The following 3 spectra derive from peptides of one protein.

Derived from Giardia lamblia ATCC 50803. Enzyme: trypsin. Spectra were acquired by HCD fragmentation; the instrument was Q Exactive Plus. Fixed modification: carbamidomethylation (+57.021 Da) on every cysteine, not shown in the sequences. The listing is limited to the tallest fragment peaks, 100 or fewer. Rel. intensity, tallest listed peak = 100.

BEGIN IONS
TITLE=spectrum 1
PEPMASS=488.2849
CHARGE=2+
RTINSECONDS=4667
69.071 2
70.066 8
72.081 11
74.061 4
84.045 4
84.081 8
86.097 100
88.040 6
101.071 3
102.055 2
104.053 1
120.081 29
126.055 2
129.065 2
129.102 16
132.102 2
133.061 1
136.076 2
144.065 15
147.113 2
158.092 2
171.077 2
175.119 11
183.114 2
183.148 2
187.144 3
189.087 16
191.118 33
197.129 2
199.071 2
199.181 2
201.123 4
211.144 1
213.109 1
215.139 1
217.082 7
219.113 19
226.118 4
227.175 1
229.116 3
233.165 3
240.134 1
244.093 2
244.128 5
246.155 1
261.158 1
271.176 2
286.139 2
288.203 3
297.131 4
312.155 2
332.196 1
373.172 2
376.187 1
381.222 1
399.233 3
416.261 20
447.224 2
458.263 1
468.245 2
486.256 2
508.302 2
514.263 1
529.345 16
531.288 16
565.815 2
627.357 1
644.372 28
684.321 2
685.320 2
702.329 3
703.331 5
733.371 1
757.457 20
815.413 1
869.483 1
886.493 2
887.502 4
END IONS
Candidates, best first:
1) AFLDIGLAR [99%]
Assigned peaks: 175.12 y1; 246.16 y2; 416.26 y4; 529.35 y5; 644.37 y6; 757.46 y7; 219.11 b2; 332.20 b3; 447.22 b4; 158.09 y1-NH3; 399.23 y4-NH3; 887.50 y8-NH3; 191.12 a2; 201.12 int LD-CO; 229.12 int LD; 233.17 int FL-CO; 261.16 int FL; 286.14 int DIG; 376.19 int FLD; 86.10 imm(L/I); 88.04 imm(D); 120.08 imm(F)

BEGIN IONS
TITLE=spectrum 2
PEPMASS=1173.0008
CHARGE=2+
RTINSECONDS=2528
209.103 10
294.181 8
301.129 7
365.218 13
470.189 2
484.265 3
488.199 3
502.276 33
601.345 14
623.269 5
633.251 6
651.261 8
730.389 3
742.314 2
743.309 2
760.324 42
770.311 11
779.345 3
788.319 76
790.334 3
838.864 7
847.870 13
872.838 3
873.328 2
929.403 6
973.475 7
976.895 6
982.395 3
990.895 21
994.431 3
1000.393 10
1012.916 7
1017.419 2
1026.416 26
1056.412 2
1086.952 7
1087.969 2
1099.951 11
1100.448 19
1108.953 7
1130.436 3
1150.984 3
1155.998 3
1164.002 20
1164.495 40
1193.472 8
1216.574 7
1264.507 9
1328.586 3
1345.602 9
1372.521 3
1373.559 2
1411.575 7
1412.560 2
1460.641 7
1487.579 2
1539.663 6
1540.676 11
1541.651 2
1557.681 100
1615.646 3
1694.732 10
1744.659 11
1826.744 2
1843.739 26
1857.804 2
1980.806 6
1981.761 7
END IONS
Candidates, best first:
1) ATGEEYHPDENENEEVHAFK [99%]
Assigned peaks: 294.18 y2; 365.22 y3; 502.28 y4; 601.35 y5; 730.39 y6; 973.48 y8; 1216.57 y10; 1345.60 y11; 1460.64 y12; 1557.68 y13; 779.35 y13²⁺; 1694.73 y14; 847.87 y14²⁺; 1857.80 y15; 929.40 y15²⁺; 1086.95 y18²⁺; 488.20 b5; 651.26 b6; 788.32 b7; 1000.39 b9; 1372.52 b12; 1744.66 b15; 872.84 b15²⁺; 1843.74 b16; 1980.81 b17; 990.90 b17²⁺; 1026.42 b18²⁺; 1099.95 b19²⁺; 484.27 y4-H2O; 1328.59 y11-NH3; 1539.66 y13-H2O; 838.86 y14-H2O²⁺; 470.19 b5-H2O; 633.25 b6-H2O; 770.31 b7-H2O; 982.40 b9-H2O; 1017.42 b18-H2O²⁺; 623.27 a6; 760.32 a7; 1164.00 precursor-H2O²⁺; 1164.50 precursor-NH3²⁺; 209.10 int HA; 301.13 int YH; 1100.45 b19²⁺ isotope; 1540.68 y13-H2O isotope

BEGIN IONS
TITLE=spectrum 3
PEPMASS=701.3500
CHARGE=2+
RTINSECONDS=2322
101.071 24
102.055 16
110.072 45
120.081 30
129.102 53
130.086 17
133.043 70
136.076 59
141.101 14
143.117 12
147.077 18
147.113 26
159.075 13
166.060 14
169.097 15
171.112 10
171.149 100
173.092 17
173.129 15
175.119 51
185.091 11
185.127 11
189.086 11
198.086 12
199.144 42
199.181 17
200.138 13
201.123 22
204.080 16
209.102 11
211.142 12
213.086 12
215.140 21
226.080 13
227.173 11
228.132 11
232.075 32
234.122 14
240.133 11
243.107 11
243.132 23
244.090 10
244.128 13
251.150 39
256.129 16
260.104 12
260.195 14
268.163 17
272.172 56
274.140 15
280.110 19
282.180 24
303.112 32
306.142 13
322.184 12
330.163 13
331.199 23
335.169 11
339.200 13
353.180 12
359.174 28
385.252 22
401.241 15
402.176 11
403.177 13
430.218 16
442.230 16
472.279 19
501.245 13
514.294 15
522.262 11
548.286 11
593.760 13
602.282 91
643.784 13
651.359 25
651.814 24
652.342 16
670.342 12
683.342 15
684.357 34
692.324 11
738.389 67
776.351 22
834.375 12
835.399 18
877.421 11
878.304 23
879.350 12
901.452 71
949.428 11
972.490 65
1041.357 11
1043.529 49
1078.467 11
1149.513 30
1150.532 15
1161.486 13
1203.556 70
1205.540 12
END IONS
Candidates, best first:
1) VVCAAYSHELPR [99%]
Assigned peaks: 175.12 y1; 272.17 y2; 385.25 y3; 514.29 y4; 651.36 y5; 738.39 y6; 901.45 y7; 972.49 y8; 1043.53 y9; 522.26 y9²⁺; 1203.56 y10; 602.28 y10²⁺; 651.81 y11²⁺; 199.14 b2; 359.17 b3; 501.25 b5; 171.15 a2; 204.08 int CA-CO; 211.14 int LP; 215.14 int EL-CO; 232.08 int CA; 243.13 int EL; 260.10 int VC; 303.11 int CAA; 102.06 imm(E); 110.07 imm(H); 133.04 imm(C(cam)); 136.08 imm(Y)

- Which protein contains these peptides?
  Ribosomal protein L5 (GL50803_0017395, E2RU47, Giardia intestinalis).

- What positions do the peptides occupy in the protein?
  VVCAAYSHELPR (74-85), ATGEEYHPDENENEEVHAFK (132-151), AFLDIGLAR (152-160).

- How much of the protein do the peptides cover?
  The coverage comes to 41 of 297 residues, or 14%.